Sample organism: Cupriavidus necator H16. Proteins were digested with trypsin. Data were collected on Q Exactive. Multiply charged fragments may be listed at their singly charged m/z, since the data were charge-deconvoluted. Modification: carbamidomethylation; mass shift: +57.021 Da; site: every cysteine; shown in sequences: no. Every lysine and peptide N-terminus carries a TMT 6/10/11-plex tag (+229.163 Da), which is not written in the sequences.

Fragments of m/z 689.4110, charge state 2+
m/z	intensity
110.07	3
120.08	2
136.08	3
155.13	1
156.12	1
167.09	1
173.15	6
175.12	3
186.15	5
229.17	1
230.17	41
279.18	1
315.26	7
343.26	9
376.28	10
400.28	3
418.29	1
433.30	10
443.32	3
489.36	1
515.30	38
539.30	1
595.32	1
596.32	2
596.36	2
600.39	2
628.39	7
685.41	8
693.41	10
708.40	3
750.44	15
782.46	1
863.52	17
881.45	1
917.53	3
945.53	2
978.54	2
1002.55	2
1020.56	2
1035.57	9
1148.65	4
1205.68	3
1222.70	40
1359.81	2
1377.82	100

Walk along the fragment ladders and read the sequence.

The neutral mass calculated from the precursor m/z 689.4110 and charge 2+ is 1376.807 Da.

Stepping through the y ions from the C-terminus, beginning from water plus a proton (19.018):
y1 376.28: +357.26 = K(+229.16)
y2 433.30: +57.02 = G
y3 596.36: +163.06 = Y
y4 693.41: +97.05 = P
y5 750.44: +57.03 = G
y6 863.52: +113.08 = L/I
y7 978.54: +115.02 = D
y8 1035.57: +57.03 = G
From the last y ion to the whole peptide (MH+): 342.24 = L/I with the terminal +229.16

b series, N-terminal residue first, counted from a proton (1.007):
b1 343.26: +342.25 = L/I with the terminal +229.16
b2 400.28: +57.02 = G
b3 515.30: +115.02 = D
b4 628.39: +113.09 = L/I
b5 685.41: +57.02 = G
b6 782.46: +97.05 = P
b7 945.53: +163.07 = Y
b8 1002.55: +57.02 = G
Remaining mass between the last b ion and MH+ - H2O: 357.25 = K(+229.16)

The sequence assigned to this spectrum is LGDLGPYGK, and its computed mass is 1376.807 Da. The steps do not tell L from I, so the letters chosen there are not shown by the ladders.

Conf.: high
Labelled peaks: imm Y = 136.08, intact tag = 230.17, a1 = 315.26, b1 = 343.26, y1 = 376.28, b2 = 400.28, y2 = 433.30, b3 = 515.30, y3 = 596.36, a4 = 600.39, b4 = 628.39, b5 = 685.41, y4 = 693.41, y5 = 750.44, b6 = 782.46, y6 = 863.52, a7 = 917.53, b7 = 945.53, y7 = 978.54, b8 = 1002.55, y8 = 1035.57, precursor = 1377.82